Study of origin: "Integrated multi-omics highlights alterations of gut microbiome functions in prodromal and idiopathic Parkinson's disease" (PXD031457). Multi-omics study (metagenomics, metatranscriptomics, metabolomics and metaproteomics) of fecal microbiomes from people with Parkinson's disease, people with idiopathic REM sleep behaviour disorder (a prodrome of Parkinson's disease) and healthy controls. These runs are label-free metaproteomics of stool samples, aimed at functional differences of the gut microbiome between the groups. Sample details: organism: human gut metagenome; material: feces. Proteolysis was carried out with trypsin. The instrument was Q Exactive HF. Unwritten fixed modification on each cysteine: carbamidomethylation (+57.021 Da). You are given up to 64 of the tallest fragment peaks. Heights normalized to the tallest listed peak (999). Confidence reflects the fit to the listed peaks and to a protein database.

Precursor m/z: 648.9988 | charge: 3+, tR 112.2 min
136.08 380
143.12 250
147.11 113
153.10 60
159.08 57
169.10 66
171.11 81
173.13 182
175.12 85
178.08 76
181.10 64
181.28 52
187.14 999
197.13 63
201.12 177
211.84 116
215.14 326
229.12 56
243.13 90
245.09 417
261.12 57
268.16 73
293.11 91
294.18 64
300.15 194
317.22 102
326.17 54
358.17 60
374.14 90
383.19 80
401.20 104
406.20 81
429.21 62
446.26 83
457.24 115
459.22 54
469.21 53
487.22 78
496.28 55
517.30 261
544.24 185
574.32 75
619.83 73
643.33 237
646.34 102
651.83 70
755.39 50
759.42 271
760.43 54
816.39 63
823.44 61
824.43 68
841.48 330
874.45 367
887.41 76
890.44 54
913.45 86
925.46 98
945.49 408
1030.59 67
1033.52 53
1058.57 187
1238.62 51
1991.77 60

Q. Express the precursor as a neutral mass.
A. Using (m/z − 1.00728) × 3, the mass is 1943.975 Da.

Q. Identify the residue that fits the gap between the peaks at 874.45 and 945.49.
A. The observed gap, 71.04, agrees with the residue mass of alanine (A), 71.04.

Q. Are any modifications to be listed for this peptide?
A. Yes. Mods: oxidation on M8.

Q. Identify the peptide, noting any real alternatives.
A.
1. TLADLEPM(ox)LADLEAEGLK (confidence 99%)

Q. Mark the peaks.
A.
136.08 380 none
143.12 250 internal GL-28
147.11 113 y1
153.10 60 none
159.08 57 none
169.10 66 none
171.11 81 internal GL
173.13 182 none
175.12 85 none
178.08 76 none
181.10 64 none
181.28 52 none
187.14 999 a2
197.13 63 b2-18
201.12 177 internal DL-28
211.84 116 none
215.14 326 b2
229.12 56 internal DL
243.13 90 internal LE
245.09 417 internal PM(ox)
261.12 57 internal M(ox)L
268.16 73 b3-18
293.11 91 none
294.18 64 none
300.15 194 internal LAD
317.22 102 y3
326.17 54 none
358.17 60 none
374.14 90 internal EPM(ox)
383.19 80 b4-18
401.20 104 b4
406.20 81 none
429.21 62 none
446.26 83 y4
457.24 115 none
459.22 54 none
469.21 53 none
487.22 78 internal LEPM(ox)
496.28 55 b5-18
517.30 261 y5
544.24 185 internal PM(ox)LAD
574.32 75 none
619.83 73 y12-64^2
643.33 237 b6
646.34 102 y6
651.83 70 y12^2
755.39 50 none
759.42 271 y7
760.43 54 none
816.39 63 none
823.44 61 none
824.43 68 none
841.48 330 none
874.45 367 y8
887.41 76 b8
890.44 54 none
913.45 86 y17-18^2
925.46 98 none
945.49 408 y9
1030.59 67 none
1033.52 53 none
1058.57 187 y10
1238.62 51 none
1991.77 60 none

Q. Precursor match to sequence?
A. The calculated m/z equals 648.9993; accordingly, the error equals -0.8 ppm.